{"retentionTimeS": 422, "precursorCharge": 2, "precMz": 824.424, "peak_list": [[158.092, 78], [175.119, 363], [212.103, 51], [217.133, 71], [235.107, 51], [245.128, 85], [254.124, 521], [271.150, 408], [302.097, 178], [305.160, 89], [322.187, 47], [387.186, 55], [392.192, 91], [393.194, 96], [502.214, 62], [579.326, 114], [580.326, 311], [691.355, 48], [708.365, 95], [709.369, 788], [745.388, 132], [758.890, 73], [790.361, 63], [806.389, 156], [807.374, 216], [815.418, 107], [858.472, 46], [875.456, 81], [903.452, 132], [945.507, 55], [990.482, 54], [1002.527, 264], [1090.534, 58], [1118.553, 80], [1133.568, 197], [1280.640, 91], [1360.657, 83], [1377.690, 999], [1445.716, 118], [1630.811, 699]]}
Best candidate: NRPFMGSISQQNIR (very strong, 99%)
Mods: none
Monoisotopic mass: 1646.8311 Da
Share of listed intensity explained: 55%
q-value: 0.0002
Order not fixed by the main ion series: N1-R2, Q11-N12
Peak assignments: 158.092 [y1-17]; 175.119 [y1]; 217.133 [internal PF-28]; 245.128 [internal PF]; 254.124 [b2-17]; 271.150 [b2]; 745.388 [y6]; 758.890 [y13-17^2+]; 790.361 [b7]; 815.418 [precursor-18^2+]; 858.472 [y7]; 875.456 [a8]; 903.452 [b8]; 945.507 [y8]; 990.482 [b9]; 1002.527 [y9]; 1118.553 [b10]; 1133.568 [y10]; 1280.640 [y11]; 1360.657 [b12]; 1377.690 [y12]

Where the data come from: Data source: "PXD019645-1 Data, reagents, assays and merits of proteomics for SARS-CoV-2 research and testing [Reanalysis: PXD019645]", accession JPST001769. Proteolytic enzyme: trypsin. The spectra were recorded on Orbitrap Fusion Lumos.